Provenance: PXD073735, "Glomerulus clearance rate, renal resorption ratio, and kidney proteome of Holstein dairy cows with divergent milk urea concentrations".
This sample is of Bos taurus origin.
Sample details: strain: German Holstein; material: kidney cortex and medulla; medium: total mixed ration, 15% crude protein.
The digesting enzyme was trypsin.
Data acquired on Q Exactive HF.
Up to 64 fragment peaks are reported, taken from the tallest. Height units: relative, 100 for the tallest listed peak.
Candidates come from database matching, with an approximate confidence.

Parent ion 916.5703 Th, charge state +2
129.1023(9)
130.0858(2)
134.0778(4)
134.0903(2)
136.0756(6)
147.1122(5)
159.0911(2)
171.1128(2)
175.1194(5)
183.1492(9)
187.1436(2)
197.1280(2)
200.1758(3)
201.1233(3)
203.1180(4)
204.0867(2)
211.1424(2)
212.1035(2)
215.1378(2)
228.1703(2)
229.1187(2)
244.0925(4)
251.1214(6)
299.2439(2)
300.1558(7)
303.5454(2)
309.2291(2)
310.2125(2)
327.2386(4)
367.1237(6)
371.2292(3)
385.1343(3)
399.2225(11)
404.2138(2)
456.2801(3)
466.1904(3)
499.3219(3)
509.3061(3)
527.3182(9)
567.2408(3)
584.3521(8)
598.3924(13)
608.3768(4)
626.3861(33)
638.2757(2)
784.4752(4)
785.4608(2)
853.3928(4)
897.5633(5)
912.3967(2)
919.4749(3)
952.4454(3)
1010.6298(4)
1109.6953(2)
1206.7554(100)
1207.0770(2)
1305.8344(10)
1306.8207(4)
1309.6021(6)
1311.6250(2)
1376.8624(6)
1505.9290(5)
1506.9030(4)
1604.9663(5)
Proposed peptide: KVVEAVPVLLSIPGLAAR
Conf.: 99%
Other candidates: -
Modifications: none | Chemical formula: C85H150N22O22 | Error: -1.9 ppm | Intensity explained: 70% | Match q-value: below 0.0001 | Protein: Cytochrome P450 2D14 (CYP2D14, Q01361) | Species: Bos taurus | Residues the ladder does not order: K1-V2, S11-I12, P13-A17
Peak identities: y12 1206.7554; b6 626.3861; a6 598.3924; int(VVEA) 399.2225; y13 1305.8344; b5 527.3182; y6 584.3521; int(VEA) 300.1558; y14 1376.8624; y1 175.1194; y15 1505.9290; y9 897.5633; y16 1604.9663; b6-H2O 608.3768; y8 784.4752; y10 1010.6298; b3 327.2386; b4 456.2801; int(LS) 201.1233; a2 200.1758; b5-H2O 509.3061; a5 499.3219; b3-NH3 310.2125; b2 228.1703; int(VP) 197.1280; a3 299.2439; y11 1109.6953; b2-NH3 211.1424; int(AV) 171.1128; int(VE) 229.1187; b3-H2O 309.2291